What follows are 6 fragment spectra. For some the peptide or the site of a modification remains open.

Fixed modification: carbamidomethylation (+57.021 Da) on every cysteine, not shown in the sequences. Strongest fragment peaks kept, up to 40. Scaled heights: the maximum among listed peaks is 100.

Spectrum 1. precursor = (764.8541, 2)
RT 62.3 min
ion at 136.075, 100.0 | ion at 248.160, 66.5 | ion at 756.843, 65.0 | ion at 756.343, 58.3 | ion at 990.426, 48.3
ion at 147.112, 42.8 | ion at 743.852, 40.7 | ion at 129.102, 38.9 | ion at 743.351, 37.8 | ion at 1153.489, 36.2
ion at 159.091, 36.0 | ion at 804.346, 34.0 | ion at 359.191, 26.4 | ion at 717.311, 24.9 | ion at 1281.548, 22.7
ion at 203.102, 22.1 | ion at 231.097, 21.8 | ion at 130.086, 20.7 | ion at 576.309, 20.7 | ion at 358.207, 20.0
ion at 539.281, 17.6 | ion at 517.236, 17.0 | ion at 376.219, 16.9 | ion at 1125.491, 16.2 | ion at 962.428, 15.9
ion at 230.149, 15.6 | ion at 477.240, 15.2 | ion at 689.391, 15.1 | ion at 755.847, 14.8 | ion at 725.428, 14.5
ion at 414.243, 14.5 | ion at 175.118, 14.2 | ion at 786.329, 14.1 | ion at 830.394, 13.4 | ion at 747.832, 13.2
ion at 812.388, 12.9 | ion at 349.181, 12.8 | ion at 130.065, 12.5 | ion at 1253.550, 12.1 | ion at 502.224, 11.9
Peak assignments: {"y1": 147.112, "y2": 248.160, "y3": 376.219, "y4": 539.281, "y6": 812.388, "b4": 517.236, "b6": 717.311, "b7": 804.346, "b8": 990.426, "b9": 1153.489, "b10": 1281.548, "y1-18": 129.102, "y1-17": 130.086, "y2-18": 230.149, "y3-18": 358.207, "y3-17": 359.191, "b7-18": 786.329, "a8": 962.428, "a9": 1125.491, "a10": 1253.550, "prec-18^2": 755.847, "prec-17^2": 756.343, "int. TE-28": 203.102, "int. TE": 231.097, "imm Y": 136.075, "imm W": 159.091, "prec-17^2+i": 756.843}
Matches:
#1 (+43.01)-SRTEAESWYQTK (60%)
#2 other (40%)

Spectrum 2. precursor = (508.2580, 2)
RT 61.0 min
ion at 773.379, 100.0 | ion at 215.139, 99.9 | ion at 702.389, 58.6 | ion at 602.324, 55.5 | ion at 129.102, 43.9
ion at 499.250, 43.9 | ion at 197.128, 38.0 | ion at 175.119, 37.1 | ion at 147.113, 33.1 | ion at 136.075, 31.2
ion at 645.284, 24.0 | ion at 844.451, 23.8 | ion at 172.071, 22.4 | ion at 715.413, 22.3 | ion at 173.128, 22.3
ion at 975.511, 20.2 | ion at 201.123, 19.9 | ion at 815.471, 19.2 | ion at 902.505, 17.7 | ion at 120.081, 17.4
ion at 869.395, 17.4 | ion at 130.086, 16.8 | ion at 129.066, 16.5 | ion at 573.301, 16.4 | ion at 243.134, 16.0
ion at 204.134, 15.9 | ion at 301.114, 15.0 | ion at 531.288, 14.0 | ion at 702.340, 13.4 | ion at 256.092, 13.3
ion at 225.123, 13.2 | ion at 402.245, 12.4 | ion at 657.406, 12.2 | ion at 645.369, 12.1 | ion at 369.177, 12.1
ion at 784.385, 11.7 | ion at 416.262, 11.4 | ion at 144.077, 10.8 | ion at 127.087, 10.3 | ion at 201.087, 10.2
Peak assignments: {"y1": 147.113, "y2": 204.134, "y6": 702.340, "y7": 773.379, "b2": 243.134, "b8": 869.395, "y1-18": 129.102, "y1-17": 130.086, "b2-18": 225.123, "a2": 215.139, "prec-18^2": 499.250, "imm Y": 136.075}
Matches:
#1 EIAEAYLGK and a sodium ion in place of a proton (+21.982 Da), position not fixed by the fragments (90%)

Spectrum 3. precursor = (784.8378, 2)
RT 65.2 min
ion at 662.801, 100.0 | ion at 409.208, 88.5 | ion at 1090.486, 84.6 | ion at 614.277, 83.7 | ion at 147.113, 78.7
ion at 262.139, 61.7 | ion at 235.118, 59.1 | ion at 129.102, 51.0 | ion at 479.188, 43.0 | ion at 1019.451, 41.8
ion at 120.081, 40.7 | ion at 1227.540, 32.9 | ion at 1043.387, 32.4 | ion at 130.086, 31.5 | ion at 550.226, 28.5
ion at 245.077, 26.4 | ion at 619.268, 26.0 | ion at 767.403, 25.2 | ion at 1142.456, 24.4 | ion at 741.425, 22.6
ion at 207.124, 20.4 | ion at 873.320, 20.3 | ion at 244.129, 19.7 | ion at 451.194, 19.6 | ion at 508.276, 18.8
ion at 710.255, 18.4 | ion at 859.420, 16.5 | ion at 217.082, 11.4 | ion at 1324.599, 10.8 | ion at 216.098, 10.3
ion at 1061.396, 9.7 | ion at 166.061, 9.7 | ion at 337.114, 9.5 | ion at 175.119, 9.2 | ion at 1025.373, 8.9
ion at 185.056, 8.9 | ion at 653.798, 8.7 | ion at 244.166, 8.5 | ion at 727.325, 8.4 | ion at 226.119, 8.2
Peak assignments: no assignments
Matches: unassigned

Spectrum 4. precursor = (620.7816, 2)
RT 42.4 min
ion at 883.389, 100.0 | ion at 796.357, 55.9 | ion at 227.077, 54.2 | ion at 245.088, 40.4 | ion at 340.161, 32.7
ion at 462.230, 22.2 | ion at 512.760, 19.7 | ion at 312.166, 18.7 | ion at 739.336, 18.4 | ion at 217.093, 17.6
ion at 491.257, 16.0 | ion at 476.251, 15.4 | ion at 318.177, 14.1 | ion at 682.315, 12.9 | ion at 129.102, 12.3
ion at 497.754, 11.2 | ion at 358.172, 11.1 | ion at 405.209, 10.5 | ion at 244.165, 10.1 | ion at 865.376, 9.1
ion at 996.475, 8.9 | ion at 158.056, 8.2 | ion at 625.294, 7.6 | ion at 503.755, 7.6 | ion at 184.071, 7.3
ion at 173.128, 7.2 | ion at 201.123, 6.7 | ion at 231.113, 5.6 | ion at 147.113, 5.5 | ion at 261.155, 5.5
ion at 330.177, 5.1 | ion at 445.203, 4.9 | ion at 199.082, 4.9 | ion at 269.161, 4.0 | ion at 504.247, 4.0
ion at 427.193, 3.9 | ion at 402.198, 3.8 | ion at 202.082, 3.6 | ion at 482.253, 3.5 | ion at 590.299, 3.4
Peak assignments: {"y1": 147.113, "y3": 261.155, "y4": 318.177, "y5": 405.209, "y6": 462.230, "y7": 625.294, "y8": 682.315, "y9": 739.336, "y10": 796.357, "y11": 883.389, "y12": 996.475, "b2": 158.056, "b3": 245.088, "b4": 358.172, "b5": 445.203, "y1-18": 129.102, "y11-18": 865.376, "b3-18": 227.077, "b4-18": 340.161, "b5-18": 427.193, "a3": 217.093, "a4": 330.177, "int. SI-28": 173.128, "int. SGG-18": 184.071, "int. SI": 201.123, "int. SGG": 202.082}
Matches:
#1 (+43.01)-GGSISGGGYGSGGGK (85%)
#2 other (15%)
Molecular formula: C49H77N17O21; Calculated monoisotopic mass: 1239.5480 Da; Error: +0.5 ppm; Stretches of unproven order: G1-G2

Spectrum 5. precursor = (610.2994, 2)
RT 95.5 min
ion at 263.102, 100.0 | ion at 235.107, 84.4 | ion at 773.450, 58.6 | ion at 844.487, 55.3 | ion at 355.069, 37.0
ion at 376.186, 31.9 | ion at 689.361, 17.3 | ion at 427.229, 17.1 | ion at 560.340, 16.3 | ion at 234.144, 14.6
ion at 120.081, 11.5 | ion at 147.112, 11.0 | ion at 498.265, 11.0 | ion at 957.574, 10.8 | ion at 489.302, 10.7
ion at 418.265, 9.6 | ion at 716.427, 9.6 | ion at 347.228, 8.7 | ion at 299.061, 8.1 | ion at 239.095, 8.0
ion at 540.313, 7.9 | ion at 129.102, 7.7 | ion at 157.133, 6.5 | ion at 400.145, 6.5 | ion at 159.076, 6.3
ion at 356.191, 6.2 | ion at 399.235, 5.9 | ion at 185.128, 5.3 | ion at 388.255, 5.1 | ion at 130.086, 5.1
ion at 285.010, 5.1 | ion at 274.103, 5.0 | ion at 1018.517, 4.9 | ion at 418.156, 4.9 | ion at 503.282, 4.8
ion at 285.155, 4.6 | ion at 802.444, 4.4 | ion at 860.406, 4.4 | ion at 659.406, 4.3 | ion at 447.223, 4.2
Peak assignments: {"y1": 147.112, "y3": 388.255, "y4": 503.282, "y5": 689.361, "y6": 802.444, "y8": 1018.517, "b4": 418.156, "y1-18": 129.102, "y1-17": 130.086, "b4-18": 400.145}
Matches:
#1 (+43.01)-SADTLWDIQK (25%)
#2 other (75%)

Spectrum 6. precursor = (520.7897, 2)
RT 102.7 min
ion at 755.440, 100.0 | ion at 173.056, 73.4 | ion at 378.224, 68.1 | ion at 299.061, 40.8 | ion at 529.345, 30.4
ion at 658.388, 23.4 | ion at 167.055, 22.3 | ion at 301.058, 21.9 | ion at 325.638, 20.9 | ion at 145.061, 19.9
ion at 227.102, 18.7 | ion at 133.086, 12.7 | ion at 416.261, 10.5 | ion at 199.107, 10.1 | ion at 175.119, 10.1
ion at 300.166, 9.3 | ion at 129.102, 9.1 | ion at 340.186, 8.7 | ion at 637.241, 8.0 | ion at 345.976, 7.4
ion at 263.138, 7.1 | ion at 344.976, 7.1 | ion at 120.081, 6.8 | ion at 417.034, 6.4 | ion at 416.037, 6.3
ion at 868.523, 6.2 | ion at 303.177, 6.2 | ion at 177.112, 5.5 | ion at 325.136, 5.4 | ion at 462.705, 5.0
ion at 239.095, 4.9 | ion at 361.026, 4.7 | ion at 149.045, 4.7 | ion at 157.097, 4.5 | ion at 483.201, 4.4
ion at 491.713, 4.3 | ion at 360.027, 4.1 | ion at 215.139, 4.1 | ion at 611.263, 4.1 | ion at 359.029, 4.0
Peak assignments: {"y1": 175.119, "y2": 303.177, "y3": 416.261, "y4": 529.345, "y5": 658.388, "y6": 755.440, "y6^2": 378.224, "y7": 868.523, "b1": 173.056, "a1": 145.061, "int. PE-28": 199.107, "int. PE": 227.102, "int. LPE": 340.186}
Matches:
#1 (+43.01)-ELPELLQR (90%)
Molecular formula: C45H77N13O15; Calculated monoisotopic mass: 1039.5662 Da; Error: -1.3 ppm; Stretches of unproven order: none

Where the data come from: Organism(s): Homo sapiens. Conditions of this sample: strain: LX-2; material: hepatic stellate cells (live-cell labeling); comparison: 10 µM DP-PT probe versus no-probe control. Digest: trypsin. Instrument and fragmentation method: Q Exactive, HCD.